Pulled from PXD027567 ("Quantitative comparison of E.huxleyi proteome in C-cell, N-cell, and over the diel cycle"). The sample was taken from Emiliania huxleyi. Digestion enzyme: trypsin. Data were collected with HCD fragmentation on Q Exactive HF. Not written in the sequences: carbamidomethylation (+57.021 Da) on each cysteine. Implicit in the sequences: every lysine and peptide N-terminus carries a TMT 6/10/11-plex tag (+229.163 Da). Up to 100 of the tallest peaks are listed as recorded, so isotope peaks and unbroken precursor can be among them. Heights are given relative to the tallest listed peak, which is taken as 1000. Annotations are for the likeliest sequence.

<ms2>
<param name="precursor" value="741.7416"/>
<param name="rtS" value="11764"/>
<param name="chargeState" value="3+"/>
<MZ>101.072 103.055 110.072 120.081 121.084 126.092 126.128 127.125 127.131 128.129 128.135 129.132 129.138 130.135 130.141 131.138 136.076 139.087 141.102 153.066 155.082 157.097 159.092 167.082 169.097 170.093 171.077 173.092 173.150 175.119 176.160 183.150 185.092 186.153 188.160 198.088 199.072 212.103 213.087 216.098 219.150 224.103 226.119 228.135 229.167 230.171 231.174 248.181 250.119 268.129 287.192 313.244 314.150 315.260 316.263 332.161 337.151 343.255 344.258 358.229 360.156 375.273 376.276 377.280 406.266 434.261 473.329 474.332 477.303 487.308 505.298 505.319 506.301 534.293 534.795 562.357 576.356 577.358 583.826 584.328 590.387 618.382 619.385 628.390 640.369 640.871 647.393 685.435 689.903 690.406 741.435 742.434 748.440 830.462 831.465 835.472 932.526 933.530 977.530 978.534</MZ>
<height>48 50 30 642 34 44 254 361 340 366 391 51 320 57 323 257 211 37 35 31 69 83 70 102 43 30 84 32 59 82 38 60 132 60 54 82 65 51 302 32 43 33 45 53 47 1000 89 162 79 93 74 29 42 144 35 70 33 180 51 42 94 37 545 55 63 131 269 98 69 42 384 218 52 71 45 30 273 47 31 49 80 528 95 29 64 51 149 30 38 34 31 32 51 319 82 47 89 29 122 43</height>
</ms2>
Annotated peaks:
  101.072 Q immonium
  120.081 F immonium
  121.084 F immonium M+1
  126.128 reporter
  127.125 reporter
  127.131 reporter
  128.129 reporter
  128.135 reporter
  129.132 reporter
  129.138 reporter
  130.135 reporter
  130.141 reporter
  131.138 reporter
  155.082 TA-H2O internal
  157.097 SP-CO internal
  167.082 SP-H2O internal
  173.092 TA internal
  185.092 SP internal
  198.088 QS-H2O internal
  213.087 PD internal
  216.098 QS internal
  228.135 VQ internal
  230.171 cleaved tag
  231.174 cleaved tag M+1
  287.192 b1
  360.156 PDF internal
  376.276 y1
  377.280 y1 M+1
  406.266 a2
  434.261 b2
  477.303 a3
  487.308 y2-H2O
  505.298 b3
  505.319 y2
  506.301 b3 M+1
  576.356 y3
  577.358 y3 M+1
  590.387 a4
  618.382 b4
  619.385 b4 M+1
  647.393 y4
  748.440 y5
  830.462 b6
  831.465 b6 M+1
  835.472 y6
  932.526 y7
  933.530 y7 M+1
  977.530 b7
  978.534 b7 M+1
Top candidate: GFALPDFVQSPSTAAEK (prob. 99%)
Modifications: only the fixed ones
Precursor error: +1.8 ppm
Intensity explained: 74%
Bond coverage: 13 of 16
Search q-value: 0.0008
Residues the ladder does not order: P5-D6, V8-S10